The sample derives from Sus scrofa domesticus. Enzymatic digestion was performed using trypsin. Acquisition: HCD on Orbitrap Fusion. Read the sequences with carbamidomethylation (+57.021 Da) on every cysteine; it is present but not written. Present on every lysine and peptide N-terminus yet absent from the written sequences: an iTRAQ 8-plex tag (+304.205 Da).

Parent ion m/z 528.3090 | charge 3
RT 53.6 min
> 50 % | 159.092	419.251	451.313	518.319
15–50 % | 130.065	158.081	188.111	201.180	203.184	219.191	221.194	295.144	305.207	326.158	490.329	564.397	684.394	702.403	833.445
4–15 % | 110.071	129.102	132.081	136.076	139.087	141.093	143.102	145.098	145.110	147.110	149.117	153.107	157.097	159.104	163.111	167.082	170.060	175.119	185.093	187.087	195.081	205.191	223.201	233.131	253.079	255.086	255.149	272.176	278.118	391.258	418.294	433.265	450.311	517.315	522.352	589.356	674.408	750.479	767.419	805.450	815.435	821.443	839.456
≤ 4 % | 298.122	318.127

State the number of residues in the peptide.
It contains 8 residues.

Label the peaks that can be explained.
451.313 = y1 | 564.397 = y2 | 750.479 = y3 | 419.251 = b1 | 518.319 = b2 | 702.403 = b4 | 833.445 = b5 | 684.394 = b4-H2O | 815.435 = b5-H2O | 391.258 = a1 | 490.329 = a2 | 674.408 = a4 | 805.450 = a5 | 318.127 = MW internal | 159.092 = Imm-W

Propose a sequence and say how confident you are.
NVPSMWLK [secure]

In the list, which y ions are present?
y1, y2 and y3.

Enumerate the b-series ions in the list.
b1, b2, b4 and b5.

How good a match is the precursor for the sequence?
The m/z should be 528.3127 in theory, so the error is -7.0 ppm.